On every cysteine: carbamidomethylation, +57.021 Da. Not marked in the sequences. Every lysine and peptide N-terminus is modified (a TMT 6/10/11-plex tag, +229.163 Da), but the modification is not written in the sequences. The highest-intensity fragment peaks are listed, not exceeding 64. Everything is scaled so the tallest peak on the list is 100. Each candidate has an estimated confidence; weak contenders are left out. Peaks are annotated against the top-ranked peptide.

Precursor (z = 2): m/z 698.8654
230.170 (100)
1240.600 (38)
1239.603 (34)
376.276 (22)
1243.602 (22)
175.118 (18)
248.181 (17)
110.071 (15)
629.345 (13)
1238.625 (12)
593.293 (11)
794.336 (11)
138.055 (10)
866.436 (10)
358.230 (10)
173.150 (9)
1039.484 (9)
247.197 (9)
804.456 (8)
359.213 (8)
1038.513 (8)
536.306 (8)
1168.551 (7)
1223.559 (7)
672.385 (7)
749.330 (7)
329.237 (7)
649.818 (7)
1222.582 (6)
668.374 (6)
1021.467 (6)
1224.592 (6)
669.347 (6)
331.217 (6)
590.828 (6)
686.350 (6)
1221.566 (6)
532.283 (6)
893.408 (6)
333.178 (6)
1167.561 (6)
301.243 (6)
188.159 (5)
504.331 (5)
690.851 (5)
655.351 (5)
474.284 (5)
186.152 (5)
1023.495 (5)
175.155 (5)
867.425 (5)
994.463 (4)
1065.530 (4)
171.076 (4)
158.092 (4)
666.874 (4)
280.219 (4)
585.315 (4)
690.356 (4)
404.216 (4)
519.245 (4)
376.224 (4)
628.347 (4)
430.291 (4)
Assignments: 230.170 [cleaved tag], 331.217 [a1], 359.213 [b1], 376.276 [y1], 504.331 [y2], 519.245 [b2], 690.356 [p-NH3++], 690.851 [p-NH3++ isotope], 794.336 [b4], 804.456 [y4-NH3], 893.408 [b5], 1021.467 [b6], 1038.513 [y6]
Match: ECGW[+31.9898]VQK, probability 40%; or something unlisted, probability 60%
Precursor neutral mass: 1395.716 Da

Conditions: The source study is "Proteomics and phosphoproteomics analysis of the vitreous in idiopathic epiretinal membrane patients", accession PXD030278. The sample derives from Homo sapiens. Sample conditions: material: vitreous humor. Proteins were subjected to digestion with trypsin. For these measurements the instrument was Orbitrap Exploris 480 and fragmentation was done by HCD.